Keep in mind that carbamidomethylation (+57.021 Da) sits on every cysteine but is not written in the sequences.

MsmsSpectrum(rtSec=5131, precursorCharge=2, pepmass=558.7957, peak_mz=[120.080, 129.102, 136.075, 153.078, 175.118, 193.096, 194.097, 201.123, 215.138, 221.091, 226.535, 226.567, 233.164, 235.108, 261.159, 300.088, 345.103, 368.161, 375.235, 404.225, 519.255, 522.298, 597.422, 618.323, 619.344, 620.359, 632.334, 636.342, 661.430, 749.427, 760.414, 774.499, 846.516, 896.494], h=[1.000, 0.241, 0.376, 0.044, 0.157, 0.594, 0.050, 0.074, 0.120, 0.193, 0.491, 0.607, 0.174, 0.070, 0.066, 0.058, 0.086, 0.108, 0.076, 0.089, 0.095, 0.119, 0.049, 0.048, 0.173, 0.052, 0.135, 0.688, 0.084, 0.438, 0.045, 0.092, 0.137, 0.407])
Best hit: GYFINFSLR
Match confidence: very strong
Modified residues: none
Chemical formula: C54H77N13O13
Bond coverage: 6 of 8
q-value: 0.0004
Protein: tRNA(Ile)-lysidine synthase (tilS, A0ABX5QPM4)
Residues: 359-367
Taxon: Fervidobacterium changbaicum
Peptide ends: one end was not made by the enzyme
Peaks accounted for: y1 +R (175.118); y3 +SL (375.235); y4 +F (522.298); y5 +N (636.342); y6 +I (749.427); y7 +F (896.494); b2 +GY (221.091); b3 +F (368.161); a2 (193.096); int SL (201.123); int FI-CO (233.164); int FS (235.108); int FI (261.159); immonium F (120.080); immonium Y (136.075)

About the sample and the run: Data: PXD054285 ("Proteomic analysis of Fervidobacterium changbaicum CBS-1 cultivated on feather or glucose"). Origin (species): Fervidobacterium changbaicum. Conditions of this sample: strain: CBS-1; genome: CP026721. The proteins were cleaved with trypsin. The experiment used Orbitrap Exploris 480 as its mass spectrometer.